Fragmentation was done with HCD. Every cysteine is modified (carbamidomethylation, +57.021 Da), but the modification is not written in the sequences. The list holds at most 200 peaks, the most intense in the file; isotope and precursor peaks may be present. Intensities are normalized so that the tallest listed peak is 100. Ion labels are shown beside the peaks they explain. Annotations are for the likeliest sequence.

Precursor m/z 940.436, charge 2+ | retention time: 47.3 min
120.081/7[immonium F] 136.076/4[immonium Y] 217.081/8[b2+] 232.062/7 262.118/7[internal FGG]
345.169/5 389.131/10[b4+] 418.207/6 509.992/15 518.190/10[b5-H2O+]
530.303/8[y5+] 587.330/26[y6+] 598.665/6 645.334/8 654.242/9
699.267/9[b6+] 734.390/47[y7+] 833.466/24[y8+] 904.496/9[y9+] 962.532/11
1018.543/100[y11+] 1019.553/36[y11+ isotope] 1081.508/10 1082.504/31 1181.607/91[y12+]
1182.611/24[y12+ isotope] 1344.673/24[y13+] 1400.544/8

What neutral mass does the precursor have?
A neutral mass of 1878.857 Da follows from (m/z − 1.00728) × 2.

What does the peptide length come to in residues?
Residue count: 18.

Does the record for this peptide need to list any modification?
Nope.

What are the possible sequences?
SEGDFYYGGAVFGGQVAR, probability 99%

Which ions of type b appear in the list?
b2, b4 and b6.

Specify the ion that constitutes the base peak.
The ion at m/z 1018.543 is y11+, corresponding to the last 11 residues (GGAVFGGQVAR), charge 1+.